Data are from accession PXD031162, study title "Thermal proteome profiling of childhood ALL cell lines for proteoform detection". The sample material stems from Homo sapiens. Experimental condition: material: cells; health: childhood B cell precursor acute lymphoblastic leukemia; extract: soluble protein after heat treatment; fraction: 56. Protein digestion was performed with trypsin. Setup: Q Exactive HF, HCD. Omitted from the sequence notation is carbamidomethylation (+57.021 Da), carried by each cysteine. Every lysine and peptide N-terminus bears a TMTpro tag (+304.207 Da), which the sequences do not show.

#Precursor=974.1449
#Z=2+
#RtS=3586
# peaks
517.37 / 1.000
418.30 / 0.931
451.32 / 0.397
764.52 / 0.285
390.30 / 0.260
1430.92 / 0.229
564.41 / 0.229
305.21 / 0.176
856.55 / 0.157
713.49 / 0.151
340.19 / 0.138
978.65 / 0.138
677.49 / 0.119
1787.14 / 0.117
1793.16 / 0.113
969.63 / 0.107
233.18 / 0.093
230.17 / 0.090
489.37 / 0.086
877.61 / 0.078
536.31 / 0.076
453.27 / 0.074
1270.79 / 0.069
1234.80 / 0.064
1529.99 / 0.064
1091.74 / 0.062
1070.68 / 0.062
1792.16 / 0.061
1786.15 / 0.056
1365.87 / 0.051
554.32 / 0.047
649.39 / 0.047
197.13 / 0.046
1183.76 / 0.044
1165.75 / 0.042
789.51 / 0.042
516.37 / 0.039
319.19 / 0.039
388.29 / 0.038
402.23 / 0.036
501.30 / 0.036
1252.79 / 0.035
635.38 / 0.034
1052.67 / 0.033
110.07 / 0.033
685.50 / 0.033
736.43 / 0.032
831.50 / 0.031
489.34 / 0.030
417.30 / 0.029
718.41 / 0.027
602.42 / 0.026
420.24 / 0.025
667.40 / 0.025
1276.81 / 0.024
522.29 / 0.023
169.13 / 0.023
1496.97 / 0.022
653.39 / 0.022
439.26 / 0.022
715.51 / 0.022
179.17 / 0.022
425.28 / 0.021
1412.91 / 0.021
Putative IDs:
  IVPVE[Methyl]ITISLLK, 0.90
Modifications: methylation on E5 | Chemical formula: C80[13C]14H165N15[15N]4O23 | Theoretical neutral mass: 1946.2677 Da | Precursor mass error: +3.9 ppm | Intensity explained: 81% | From protein: UMP-CMP kinase (CMPK1, P30085) | Neutral mass: 1946.275 Da | Order taken from the database: P3-V4
What each peak is: 517.37 is b2 | 418.30 is b1 | 451.32 is y1 | 764.52 is y4 | 390.30 is a1 | 1430.92 is y10 | 564.41 is y2 | 305.21 is intact tag | 856.55 is b5 | 713.49 is b4 | 340.19 is int. PVE[Methyl] | 978.65 is y6 | 677.49 is y3 | 969.63 is b6 | 489.37 is a2 | 877.61 is y5 | 453.27 is int. PVE[Methyl]I | 1270.79 is b9 | 1234.80 is y8 | 1529.99 is y11 | 1091.74 is y7 | 1070.68 is b7 | 1365.87 is b10-H2O | 554.32 is int. PVE[Methyl]IT | 197.13 is int. VP | 1183.76 is b8 | 1165.75 is b8-H2O | 1252.79 is b9-H2O | 1052.67 is b7-H2O | 685.50 is a4 | 667.40 is int. PVE[Methyl]ITI | 169.13 is int. VP-CO | 1496.97 is b11 | 439.26 is int. VPVE[Methyl] | 1412.91 is y10-H2O